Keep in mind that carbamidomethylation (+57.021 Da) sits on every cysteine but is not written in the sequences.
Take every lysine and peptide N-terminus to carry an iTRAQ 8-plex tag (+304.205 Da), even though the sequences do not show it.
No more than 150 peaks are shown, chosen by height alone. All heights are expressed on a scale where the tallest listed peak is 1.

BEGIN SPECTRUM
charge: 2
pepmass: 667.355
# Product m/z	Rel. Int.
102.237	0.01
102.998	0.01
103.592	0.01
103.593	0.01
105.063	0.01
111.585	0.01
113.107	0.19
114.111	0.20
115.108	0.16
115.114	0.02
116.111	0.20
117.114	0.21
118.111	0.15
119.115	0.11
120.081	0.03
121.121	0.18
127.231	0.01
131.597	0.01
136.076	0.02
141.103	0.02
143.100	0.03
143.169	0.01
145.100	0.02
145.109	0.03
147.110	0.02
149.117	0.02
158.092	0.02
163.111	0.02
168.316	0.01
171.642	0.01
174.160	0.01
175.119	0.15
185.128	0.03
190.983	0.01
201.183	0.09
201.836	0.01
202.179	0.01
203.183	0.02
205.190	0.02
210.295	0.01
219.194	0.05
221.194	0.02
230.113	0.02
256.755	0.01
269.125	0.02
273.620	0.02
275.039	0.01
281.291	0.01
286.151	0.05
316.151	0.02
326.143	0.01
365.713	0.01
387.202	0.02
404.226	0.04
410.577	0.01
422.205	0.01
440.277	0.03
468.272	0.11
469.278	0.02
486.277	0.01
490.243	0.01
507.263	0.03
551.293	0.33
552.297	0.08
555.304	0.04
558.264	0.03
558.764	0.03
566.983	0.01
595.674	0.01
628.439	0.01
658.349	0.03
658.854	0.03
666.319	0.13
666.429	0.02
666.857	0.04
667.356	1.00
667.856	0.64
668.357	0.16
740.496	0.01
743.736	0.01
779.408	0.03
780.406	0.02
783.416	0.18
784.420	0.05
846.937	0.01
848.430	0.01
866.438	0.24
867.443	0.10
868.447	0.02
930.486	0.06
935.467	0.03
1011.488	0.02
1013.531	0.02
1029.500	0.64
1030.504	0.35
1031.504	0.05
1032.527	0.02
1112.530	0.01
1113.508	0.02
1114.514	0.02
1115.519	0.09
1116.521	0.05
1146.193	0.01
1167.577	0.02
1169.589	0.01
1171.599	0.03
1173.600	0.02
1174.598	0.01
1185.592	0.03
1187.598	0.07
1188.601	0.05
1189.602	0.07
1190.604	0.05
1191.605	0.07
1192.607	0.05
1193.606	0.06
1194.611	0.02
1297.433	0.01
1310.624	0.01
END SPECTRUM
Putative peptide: YSLDFTQR (confident)
Modified residues: only the fixed ones
Chemical formula: C53[13C]7H92N15[15N]O18
Bonds covered: 5 of 7
Residues whose order the peaks leave open: L3-D4, T6-Q7
Peak labels: 667.36 = prec++ | 667.86 = prec++ isotope | 551.29 = y4+ | 866.44 = y7+ | 117.11 = reporter | 114.11 = reporter | 116.11 = reporter | 113.11 = reporter | 121.12 = reporter | 783.42 = b4+ | 115.11 = reporter | 668.36 = prec++ 2nd isotope | 118.11 = reporter | 175.12 = y1+ | 119.12 = reporter | 468.27 = b1+ | 867.44 = y7+ isotope | 552.30 = y4+ isotope | 930.49 = b5+ | 286.15 = y2-NH3+ | 784.42 = b4+ isotope | 555.30 = b2+ | 404.23 = y3+ | 440.28 = a1+ | 658.35 = prec-H2O++ | 658.85 = prec-H2O++ isotope | 779.41 = y6+ | 780.41 = y6+ isotope | 387.20 = y3-NH3+ | 316.15 = SLD internal | 136.08 = imm. Y | 1013.53 = b6-H2O+ | 158.09 = y1-NH3+ | 868.45 = y7+ 2nd isotope | 115.11 = reporter | 469.28 = b1+ isotope | 848.43 = y7-H2O+

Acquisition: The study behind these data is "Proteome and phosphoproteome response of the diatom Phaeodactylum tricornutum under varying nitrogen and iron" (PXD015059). The material is from Phaeodactylum tricornutum. Recorded for this sample: material: cells; fraction: fraction 4. Instrument: LTQ Orbitrap Velos.